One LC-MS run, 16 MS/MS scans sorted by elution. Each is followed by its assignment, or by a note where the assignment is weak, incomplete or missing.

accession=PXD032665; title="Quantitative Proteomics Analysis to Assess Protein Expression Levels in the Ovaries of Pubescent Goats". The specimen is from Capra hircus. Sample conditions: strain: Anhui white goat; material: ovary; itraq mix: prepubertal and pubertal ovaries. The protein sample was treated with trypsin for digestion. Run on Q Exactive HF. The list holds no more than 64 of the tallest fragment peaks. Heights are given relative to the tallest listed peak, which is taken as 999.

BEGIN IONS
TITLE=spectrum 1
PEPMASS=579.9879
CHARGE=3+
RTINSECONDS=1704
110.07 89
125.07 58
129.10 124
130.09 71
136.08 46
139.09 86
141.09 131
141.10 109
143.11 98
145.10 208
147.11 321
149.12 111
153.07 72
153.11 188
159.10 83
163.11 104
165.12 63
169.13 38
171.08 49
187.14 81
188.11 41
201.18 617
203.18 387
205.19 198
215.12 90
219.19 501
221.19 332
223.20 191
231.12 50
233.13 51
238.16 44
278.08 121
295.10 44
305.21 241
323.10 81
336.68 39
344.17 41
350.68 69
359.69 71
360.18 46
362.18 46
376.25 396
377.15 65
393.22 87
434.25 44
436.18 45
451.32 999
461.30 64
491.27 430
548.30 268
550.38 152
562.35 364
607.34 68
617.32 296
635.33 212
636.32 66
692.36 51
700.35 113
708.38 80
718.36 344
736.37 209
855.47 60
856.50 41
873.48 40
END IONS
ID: [iTRAQ8plex]-ADGSTIN[Ammonia-loss]QNVK[iTRAQ8plex]
Chance of being right: 25%
Close rivals: [iTRAQ8plex]-ADGSTINQN[Ammonia-loss]VK[iTRAQ8plex] (25%); [iTRAQ8plex]-ADGSTINQ[Ammonia-loss]NVK[iTRAQ8plex] (20%)
Same sequence; the site is what is uncertain.
Marked peaks for the first candidate: 451.32 (y1), 550.38 (y2), 376.25 (b1), 491.27 (b2), 548.30 (b3), 635.33 (b4), 736.37 (b5), 617.32 (b4-H2O), 718.36 (b5-H2O), 708.38 (a5), 305.21 (cleaved tag)

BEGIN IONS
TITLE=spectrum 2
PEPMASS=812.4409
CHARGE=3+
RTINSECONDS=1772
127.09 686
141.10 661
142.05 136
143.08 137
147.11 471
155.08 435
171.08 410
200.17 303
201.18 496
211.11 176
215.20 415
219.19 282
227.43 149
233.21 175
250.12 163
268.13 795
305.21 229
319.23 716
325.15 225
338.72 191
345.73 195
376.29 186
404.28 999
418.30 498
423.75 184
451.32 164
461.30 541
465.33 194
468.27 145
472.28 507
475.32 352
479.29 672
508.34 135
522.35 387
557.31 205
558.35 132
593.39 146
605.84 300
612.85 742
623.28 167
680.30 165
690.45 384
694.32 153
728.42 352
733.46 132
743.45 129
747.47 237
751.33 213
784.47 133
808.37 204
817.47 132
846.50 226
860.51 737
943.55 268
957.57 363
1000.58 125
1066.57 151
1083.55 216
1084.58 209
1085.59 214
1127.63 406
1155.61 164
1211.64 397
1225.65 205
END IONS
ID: [iTRAQ8plex]-VGPPGSNGNPGPPGPPGPSGK[iTRAQ8plex] as its M+3 isotope
Chance of being right: 65%
Close rivals: [iTRAQ8plex]-VGPPGSN[Deamidated]GNPGPPGPPGPSGK[iTRAQ8plex] as its M+2 isotope (20%)
Either deamidation, or the instrument picked a heavier isotope.
Marked peaks for the first candidate: 451.32 (y1), 508.34 (y2), 846.50 (y6), 423.75 (y6 2+), 943.55 (y7), 472.28 (y7 2+), 1000.58 (y8), 404.28 (b1), 461.30 (b2), 558.35 (b3), 1084.58 (b9), 1066.57 (b9-H2O), 376.29 (a1), 305.21 (cleaved tag), 1085.59 (b9 isotope)

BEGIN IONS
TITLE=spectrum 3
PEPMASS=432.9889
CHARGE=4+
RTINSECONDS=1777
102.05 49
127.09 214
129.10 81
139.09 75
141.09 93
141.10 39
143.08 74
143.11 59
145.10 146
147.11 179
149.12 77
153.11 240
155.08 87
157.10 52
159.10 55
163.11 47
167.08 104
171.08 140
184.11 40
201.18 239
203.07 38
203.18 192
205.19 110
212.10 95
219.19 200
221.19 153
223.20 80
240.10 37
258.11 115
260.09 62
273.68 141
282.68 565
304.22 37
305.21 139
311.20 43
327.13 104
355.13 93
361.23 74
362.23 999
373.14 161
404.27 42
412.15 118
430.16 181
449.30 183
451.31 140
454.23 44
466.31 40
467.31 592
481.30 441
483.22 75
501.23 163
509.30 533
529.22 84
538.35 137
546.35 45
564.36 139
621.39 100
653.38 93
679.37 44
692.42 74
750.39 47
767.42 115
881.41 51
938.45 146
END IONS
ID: [iTRAQ8plex]-GFP[Oxidation]GSDGVAGP[Oxidation]K[iTRAQ8plex]
Chance of being right: 70%
Marked peaks: 451.31 (y1), 564.36 (y2), 282.68 (y2 2+), 621.39 (y3), 311.20 (y3 2+), 692.42 (y4), 362.23 (b1), 509.30 (b2), 679.37 (b4), 881.41 (b6), 938.45 (b7), 546.35 (y2-H2O), 481.30 (a2), 258.11 (int P[Oxidation]GS), 260.09 (int GSD), 373.14 (int P[Oxidation]GSD), 430.16 (int P[Oxidation]GSDG), 529.22 (int P[Oxidation]GSDGV), 305.21 (cleaved tag)

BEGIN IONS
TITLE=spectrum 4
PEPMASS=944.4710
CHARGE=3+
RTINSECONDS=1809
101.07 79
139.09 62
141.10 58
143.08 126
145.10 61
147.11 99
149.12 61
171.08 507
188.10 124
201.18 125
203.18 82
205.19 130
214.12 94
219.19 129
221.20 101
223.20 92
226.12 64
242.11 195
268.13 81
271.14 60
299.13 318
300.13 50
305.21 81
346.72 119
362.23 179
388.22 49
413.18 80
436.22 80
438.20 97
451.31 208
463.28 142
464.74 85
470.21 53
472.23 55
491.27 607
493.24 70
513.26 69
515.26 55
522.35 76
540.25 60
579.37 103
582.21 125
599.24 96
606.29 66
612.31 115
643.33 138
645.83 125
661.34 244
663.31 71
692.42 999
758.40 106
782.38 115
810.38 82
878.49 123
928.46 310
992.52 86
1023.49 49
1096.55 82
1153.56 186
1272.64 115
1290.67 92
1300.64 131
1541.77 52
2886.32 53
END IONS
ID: [iTRAQ8plex]-GEP[Oxidation]GPP[Oxidation]GPAGFP[Oxidation]GAP[Oxidation]GQNGEP[Oxidation]GAK[iTRAQ8plex]
Chance of being right: 75%
Marked peaks: 451.31 (y1), 522.35 (y2), 579.37 (y3), 692.42 (y4), 346.72 (y4 2+), 878.49 (y6), 992.52 (y7), 1290.67 (y10), 645.83 (y10 2+), 362.23 (b1), 491.27 (b2), 661.34 (b4), 758.40 (b5), 928.46 (b7), 1096.55 (b9), 1153.56 (b10), 1300.64 (b11), 1541.77 (b14), 1272.64 (y10-H2O), 643.33 (b4-H2O), 463.28 (a2), 143.08 (int P[Oxidation]G-CO), 171.08 (int P[Oxidation]G), 226.12 (int GPA), 242.11 (int P[Oxidation]GA), 299.13 (int P[Oxidation]GQ), 413.18 (int P[Oxidation]GQN), 599.24 (int P[Oxidation]GQNGE), 101.07 (imm(Q)), 305.21 (cleaved tag)

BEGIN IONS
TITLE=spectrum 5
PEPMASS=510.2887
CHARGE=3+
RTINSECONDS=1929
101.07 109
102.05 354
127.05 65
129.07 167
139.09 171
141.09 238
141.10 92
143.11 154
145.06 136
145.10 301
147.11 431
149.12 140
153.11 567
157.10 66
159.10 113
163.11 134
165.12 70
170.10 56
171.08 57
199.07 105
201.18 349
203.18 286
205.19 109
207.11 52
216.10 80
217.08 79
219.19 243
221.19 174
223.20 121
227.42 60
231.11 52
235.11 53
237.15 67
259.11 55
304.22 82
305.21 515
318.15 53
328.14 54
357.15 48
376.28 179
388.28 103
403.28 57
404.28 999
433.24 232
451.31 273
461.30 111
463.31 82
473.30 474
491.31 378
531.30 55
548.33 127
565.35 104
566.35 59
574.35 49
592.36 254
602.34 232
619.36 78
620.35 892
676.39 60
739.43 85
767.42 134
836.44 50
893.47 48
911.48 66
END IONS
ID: not identified

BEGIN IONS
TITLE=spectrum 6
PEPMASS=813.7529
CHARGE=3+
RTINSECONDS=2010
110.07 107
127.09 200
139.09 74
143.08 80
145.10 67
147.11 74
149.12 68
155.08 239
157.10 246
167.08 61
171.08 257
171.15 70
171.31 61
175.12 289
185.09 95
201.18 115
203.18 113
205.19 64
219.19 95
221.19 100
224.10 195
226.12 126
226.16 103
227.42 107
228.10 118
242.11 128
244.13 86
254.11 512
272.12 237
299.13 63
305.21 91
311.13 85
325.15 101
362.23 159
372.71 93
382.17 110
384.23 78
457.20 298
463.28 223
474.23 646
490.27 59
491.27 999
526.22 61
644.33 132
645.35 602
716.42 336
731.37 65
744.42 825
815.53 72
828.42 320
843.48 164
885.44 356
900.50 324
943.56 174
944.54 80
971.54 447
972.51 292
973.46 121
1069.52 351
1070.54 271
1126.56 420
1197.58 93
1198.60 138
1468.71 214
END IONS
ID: [iTRAQ8plex]-GEPGVVGAP[Oxidation]GTAGPSGPSGLP[Oxidation]GER
Chance of being right: 70%
Marked peaks: 175.12 (y1), 474.23 (y4), 644.33 (y6), 731.37 (y7), 828.42 (y8), 885.44 (y9), 1069.52 (y11), 1126.56 (y12), 1197.58 (y13), 1468.71 (y16), 362.23 (b1), 491.27 (b2), 645.35 (b4), 744.42 (b5), 843.48 (b6), 900.50 (b7), 971.54 (b8), 457.20 (y4-NH3), 463.28 (a2), 716.42 (a5), 127.09 (int PG-CO), 143.08 (int P[Oxidation]G-CO), 155.08 (int PG), 157.10 (int GV), 171.08 (int P[Oxidation]G), 185.09 (int AP[Oxidation]), 226.12 (int AGP), 242.11 (int GAP[Oxidation]), 254.11 (int P[Oxidation]GT-H2O), 272.12 (int P[Oxidation]GT), 299.13 (int GAP[Oxidation]G)

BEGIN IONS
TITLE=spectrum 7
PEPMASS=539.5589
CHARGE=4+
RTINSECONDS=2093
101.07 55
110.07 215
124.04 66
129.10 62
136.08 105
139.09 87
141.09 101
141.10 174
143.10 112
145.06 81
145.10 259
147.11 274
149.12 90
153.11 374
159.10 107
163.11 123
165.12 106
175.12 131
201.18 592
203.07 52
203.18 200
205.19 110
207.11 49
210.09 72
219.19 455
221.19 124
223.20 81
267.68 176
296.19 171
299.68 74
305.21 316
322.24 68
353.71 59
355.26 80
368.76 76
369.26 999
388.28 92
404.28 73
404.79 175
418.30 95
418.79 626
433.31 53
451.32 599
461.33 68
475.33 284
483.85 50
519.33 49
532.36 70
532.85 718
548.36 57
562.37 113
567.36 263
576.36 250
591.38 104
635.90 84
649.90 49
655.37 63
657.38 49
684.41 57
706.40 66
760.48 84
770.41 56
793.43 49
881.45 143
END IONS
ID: [iTRAQ8plex]-K[iTRAQ8plex]VLDSFSN[Deamidated]GM[Oxidation]K[iTRAQ8plex]
Chance of being right: 90%
Backbone bonds with an ion: 10 of 10 | Stretches of unproven order: none
Marked peaks: 451.32 (y1), 299.68 (y2 2+), 655.37 (y3), 770.41 (y4), 369.26 (b1 2+), 418.79 (b2 2+), 475.33 (b3 2+), 532.85 (b4 2+), 576.36 (b5 2+), 649.90 (b6 2+), 433.31 (y1-H2O), 267.68 (y2-CH4SO 2+), 706.40 (y4-CH4SO), 793.43 (y5-CH4SO), 567.36 (b5-H2O 2+), 684.41 (b7-H2O 2+), 305.21 (cleaved tag)

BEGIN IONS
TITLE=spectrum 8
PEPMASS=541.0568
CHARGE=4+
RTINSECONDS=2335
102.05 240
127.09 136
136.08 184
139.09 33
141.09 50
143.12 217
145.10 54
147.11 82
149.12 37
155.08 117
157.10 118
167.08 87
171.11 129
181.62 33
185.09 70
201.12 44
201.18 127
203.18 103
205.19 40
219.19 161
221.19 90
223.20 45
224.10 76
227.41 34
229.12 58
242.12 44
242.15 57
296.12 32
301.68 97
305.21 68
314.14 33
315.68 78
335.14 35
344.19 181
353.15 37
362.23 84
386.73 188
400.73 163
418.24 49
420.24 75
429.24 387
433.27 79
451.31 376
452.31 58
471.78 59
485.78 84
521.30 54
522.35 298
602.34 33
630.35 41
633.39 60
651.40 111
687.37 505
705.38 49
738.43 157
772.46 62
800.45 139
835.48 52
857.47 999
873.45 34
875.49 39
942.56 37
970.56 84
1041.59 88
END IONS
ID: [iTRAQ8plex]-GAGT[Dehydrated]GGLGLAVEGPSEAK[iTRAQ8plex]
Chance of being right: 85%
Backbone bonds with an ion: 13 of 17 | Stretches of unproven order: G3-G5, V11-G13
Marked peaks: 451.31 (y1), 522.35 (y2), 651.40 (y3), 738.43 (y4), 835.48 (y5), 418.24 (y5 2+), 362.23 (b1), 433.27 (b2), 630.35 (b5), 687.37 (b6), 800.45 (b7), 857.47 (b8), 970.56 (b9), 1041.59 (b10), 633.39 (y3-H2O), 875.49 (y6-NH3), 772.46 (a7), 942.56 (a9), 127.09 (int GP-CO), 143.12 (int GL-CO), 155.08 (int GP), 157.10 (int PS-CO), 167.08 (int PS-H2O), 171.11 (int GL), 185.09 (int PS), 201.12 (int VE-CO), 229.12 (int VE), 242.15 (int GLA), 102.05 (imm(E)), 305.21 (cleaved tag)

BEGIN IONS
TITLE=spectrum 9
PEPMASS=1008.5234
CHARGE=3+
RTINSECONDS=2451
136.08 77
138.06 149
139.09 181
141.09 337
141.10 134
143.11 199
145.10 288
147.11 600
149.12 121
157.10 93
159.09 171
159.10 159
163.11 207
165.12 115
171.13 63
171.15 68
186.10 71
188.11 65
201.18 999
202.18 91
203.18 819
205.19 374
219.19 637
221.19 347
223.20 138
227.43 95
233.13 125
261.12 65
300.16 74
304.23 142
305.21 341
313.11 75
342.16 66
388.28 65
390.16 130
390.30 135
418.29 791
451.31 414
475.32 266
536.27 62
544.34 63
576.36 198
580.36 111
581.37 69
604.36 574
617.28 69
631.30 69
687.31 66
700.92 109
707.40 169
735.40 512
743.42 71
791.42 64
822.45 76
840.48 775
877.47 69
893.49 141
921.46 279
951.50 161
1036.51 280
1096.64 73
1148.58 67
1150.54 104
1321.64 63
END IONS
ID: [iTRAQ8plex]-LGEMWN[Deamidated]NTAADDK[iTRAQ8plex]QPYEK[iTRAQ8plex]
Chance of being right: 80%
Close rivals: [iTRAQ8plex]-LGEMWNN[Deamidated]TAADDK[iTRAQ8plex]QPYEK[iTRAQ8plex] (5%)
Marked peaks for the first candidate: 451.31 (y1), 580.36 (y2), 743.42 (y3), 840.48 (y4), 700.92 (y6 2+), 418.29 (b1), 475.32 (b2), 604.36 (b3), 735.40 (b4), 921.46 (b5), 1036.51 (b6), 1150.54 (b7), 822.45 (y4-H2O), 951.50 (y5-NH3), 390.30 (a1), 576.36 (a3), 707.40 (a4), 893.49 (a5), 390.16 (int PYE), 791.42 (int DDK[iTRAQ8plex]Q), 136.08 (imm(Y)), 159.09 (imm(W)), 305.21 (cleaved tag)

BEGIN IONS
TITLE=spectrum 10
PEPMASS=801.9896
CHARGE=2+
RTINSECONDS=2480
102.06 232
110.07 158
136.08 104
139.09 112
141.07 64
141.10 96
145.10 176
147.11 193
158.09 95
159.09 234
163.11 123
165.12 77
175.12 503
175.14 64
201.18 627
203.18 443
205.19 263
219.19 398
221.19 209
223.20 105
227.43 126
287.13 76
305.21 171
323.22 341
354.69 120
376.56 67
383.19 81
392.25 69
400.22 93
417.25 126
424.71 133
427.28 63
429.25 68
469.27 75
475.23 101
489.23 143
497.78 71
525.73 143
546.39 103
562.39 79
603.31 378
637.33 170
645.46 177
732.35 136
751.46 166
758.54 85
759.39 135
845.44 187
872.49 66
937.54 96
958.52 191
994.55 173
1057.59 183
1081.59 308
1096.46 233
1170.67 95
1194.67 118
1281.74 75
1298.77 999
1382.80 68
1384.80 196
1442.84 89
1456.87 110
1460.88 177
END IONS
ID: [iTRAQ8plex]-KLVILEGELER
Chance of being right: 75%
Close rivals: K[iTRAQ8plex]LVILEGELER (25%)
Same sequence; the site is what is uncertain.
Marked peaks for the first candidate: 175.12 (y1), 417.25 (y3), 603.31 (y5), 732.35 (y6), 845.44 (y7), 958.52 (y8), 1057.59 (y9), 1170.67 (y10), 546.39 (b2), 645.46 (b3), 758.54 (b4), 158.09 (y1-NH3), 287.13 (y2-NH3), 400.22 (y3-NH3), 102.06 (imm(E))

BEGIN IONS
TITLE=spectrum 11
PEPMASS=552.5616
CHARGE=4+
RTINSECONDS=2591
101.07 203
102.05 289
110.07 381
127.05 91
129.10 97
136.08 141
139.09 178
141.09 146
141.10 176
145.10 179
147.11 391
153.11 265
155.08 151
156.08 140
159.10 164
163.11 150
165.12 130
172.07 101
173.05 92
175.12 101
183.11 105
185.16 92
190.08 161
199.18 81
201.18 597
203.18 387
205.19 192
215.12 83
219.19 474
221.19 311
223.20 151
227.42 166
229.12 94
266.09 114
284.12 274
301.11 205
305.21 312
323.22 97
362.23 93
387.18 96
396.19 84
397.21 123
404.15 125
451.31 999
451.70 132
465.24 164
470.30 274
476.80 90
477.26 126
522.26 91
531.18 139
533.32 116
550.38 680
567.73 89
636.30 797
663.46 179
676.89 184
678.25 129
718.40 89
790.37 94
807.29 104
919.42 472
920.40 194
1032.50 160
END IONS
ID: [iTRAQ8plex]-C[Carbamidomethyl]GNPGELLN[Deamidated]GQVIVK[iTRAQ8plex]
Chance of being right: 85%
Close rivals: [iTRAQ8plex]-C[Carbamidomethyl]GNPGELLNGQ[Deamidated]VIVK[iTRAQ8plex] (5%)
Backbone bonds with an ion: 9 of 14 | Stretches of unproven order: P4-G5, L8-V12
Marked peaks for the first candidate: 451.31 (y1), 550.38 (y2), 663.46 (y3), 465.24 (b1), 522.26 (b2), 636.30 (b3), 790.37 (b5), 919.42 (b6), 1032.50 (b7), 284.12 (int PGE), 301.11 (int N[Deamidated]GQ), 397.21 (int PGEL), 101.07 (imm(Q)), 102.05 (imm(E)), 305.21 (cleaved tag)

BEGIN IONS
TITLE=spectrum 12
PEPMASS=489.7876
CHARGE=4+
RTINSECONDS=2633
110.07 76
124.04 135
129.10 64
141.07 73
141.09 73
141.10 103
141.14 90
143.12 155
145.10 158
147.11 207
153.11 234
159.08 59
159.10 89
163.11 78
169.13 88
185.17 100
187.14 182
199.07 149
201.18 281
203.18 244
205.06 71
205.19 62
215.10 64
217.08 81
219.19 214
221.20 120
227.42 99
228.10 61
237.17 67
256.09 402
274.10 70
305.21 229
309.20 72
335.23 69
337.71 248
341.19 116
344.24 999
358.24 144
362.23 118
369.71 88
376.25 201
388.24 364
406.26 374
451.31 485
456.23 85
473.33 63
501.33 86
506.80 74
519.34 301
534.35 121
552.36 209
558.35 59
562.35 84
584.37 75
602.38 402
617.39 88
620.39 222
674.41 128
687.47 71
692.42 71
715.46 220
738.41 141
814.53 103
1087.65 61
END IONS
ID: no peptide assigned

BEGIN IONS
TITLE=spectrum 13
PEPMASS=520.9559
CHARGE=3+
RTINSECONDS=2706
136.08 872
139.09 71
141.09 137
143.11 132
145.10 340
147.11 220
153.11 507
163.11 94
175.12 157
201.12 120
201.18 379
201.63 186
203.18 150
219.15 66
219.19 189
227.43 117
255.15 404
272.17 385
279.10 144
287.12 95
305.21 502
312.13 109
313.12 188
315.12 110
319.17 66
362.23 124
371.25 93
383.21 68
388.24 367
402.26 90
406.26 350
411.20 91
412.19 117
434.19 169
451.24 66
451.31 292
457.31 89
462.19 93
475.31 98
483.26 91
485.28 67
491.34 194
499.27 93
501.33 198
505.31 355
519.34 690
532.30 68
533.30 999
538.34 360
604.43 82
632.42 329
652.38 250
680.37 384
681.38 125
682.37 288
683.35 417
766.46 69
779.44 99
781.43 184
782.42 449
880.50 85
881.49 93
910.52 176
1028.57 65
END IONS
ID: [iTRAQ8plex]-PMFVVN[Ammonia-loss]TNVPR
Chance of being right: 55%
Close rivals: [iTRAQ8plex]-PMFVVNTN[Ammonia-loss]VPR (20%)
Same sequence; the site is what is uncertain.
Marked peaks for the first candidate: 175.12 (y1), 272.17 (y2), 371.25 (y3), 485.28 (y4), 683.35 (y6), 782.42 (y7), 881.49 (y8), 1028.57 (y9), 402.26 (b1), 533.30 (b2), 680.37 (b3), 779.44 (b4), 255.15 (y2-NH3), 505.31 (a2), 652.38 (a3), 313.12 (int N[Ammonia-loss]TN)

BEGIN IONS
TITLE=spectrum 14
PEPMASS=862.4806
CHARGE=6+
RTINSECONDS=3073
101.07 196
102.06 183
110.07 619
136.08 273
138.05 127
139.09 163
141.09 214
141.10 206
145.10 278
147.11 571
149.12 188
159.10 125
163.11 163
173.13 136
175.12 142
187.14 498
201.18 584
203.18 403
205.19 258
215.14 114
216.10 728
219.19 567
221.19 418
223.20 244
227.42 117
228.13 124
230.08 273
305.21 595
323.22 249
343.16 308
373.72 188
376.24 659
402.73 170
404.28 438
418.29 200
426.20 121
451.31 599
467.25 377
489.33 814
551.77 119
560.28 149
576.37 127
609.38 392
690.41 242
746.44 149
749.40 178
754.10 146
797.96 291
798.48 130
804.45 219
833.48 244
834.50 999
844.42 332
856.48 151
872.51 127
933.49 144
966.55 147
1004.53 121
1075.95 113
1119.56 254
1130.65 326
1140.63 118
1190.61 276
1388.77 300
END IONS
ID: [iTRAQ8plex]-AISNNEADAVTLDGGLVYEAGLK[iTRAQ8plex]PN[Deamidated]NLK[iTRAQ8plex]PVVAEFHGTK[iTRAQ8plex]
Chance of being right: 30%
Close rivals: [iTRAQ8plex]-AISNNEADAVTLDGGLVYEAGLK[iTRAQ8plex]PNN[Deamidated]LK[iTRAQ8plex]PVVAEFHGTK[iTRAQ8plex] (30%); [iTRAQ8plex]-AISNNEADAVTLDGGLVYEAGLK[iTRAQ8plex]PNNLK[iTRAQ8plex]PVVAEFHGTK[iTRAQ8plex] as its M+1 isotope (25%)
Marked peaks for the first candidate: 451.31 (y1), 609.38 (y3), 746.44 (y4), 373.72 (y4 2+), 1388.77 (y10), 1130.65 (y15 2+), 754.10 (y15 3+), 1075.95 (y21 3+), 376.24 (b1), 489.33 (b2), 576.37 (b3), 690.41 (b4), 804.45 (b5), 933.49 (b6), 1004.53 (b7), 1119.56 (b8), 1190.61 (b9), 228.13 (int GGL), 230.08 (int DGG), 872.51 (int PN[Deamidated]NLK[iTRAQ8plex]), 102.06 (imm(E)), 110.07 (imm(H)), 136.08 (imm(Y)), 305.21 (cleaved tag)

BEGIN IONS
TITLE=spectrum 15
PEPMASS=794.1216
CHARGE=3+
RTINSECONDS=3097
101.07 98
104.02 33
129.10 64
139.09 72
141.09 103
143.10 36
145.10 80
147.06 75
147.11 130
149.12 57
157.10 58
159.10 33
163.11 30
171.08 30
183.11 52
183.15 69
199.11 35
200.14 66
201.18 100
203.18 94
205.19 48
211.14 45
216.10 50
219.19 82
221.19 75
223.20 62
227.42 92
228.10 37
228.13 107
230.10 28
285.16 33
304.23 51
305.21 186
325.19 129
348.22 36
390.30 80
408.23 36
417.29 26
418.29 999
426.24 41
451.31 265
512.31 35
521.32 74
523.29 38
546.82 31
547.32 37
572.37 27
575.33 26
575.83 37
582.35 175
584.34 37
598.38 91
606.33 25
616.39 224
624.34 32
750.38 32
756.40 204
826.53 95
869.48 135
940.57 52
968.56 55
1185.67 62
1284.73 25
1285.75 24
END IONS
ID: [iTRAQ8plex]-IPTPLNTSGVQVIC[Propionamide]MK[iTRAQ8plex]
Chance of being right: 90%
Backbone bonds with an ion: 11 of 15 | Stretches of unproven order: P2-T3, P4-L5, T7-G9
Marked peaks: 451.31 (y1), 582.35 (y2), 756.40 (y3), 869.48 (y4), 968.56 (y5), 418.29 (b1), 616.39 (b3), 826.53 (b5), 940.57 (b6), 1185.67 (b9), 1284.73 (b10), 598.38 (b3-H2O), 390.30 (a1), 129.10 (int GV-CO), 157.10 (int GV), 183.15 (int PL-CO), 199.11 (int PT), 200.14 (int LN-CO), 211.14 (int PL), 216.10 (int NT), 228.13 (int LN), 285.16 (int GVQ), 325.19 (int PLN), 624.34 (int PTPLNT), 101.07 (imm(Q)), 305.21 (cleaved tag)

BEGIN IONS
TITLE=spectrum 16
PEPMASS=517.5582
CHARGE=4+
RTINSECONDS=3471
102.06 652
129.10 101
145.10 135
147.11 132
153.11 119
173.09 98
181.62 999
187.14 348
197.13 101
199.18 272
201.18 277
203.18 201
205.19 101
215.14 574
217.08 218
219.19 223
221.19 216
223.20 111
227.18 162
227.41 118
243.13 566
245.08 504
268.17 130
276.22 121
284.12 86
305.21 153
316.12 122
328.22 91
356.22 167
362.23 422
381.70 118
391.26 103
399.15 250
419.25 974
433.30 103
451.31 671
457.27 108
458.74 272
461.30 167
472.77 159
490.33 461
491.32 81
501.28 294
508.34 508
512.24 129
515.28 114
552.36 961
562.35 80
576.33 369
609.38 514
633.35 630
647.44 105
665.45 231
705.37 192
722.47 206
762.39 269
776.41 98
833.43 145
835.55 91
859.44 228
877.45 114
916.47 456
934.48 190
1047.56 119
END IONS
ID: [iTRAQ8plex]-GVD[Carbamidomethyl]EATIIEILTK[iTRAQ8plex]
Chance of being right: 35%
Close rivals: [iTRAQ8plex]-GVDE[Carbamidomethyl]ATIIEILTK[iTRAQ8plex] (35%)
Same sequence; the site is what is uncertain.
Marked peaks for the first candidate: 451.31 (y1), 552.36 (y2), 665.45 (y3), 362.23 (b1), 461.30 (b2), 633.35 (b3), 762.39 (b4), 833.43 (b5), 934.48 (b6), 1047.56 (b7), 647.44 (y3-H2O), 609.38 (y8-NH3 2+), 916.47 (b6-H2O), 433.30 (a2), 328.22 (int TII), 356.22 (int IIE), 457.27 (int TIIE), 102.06 (imm(E))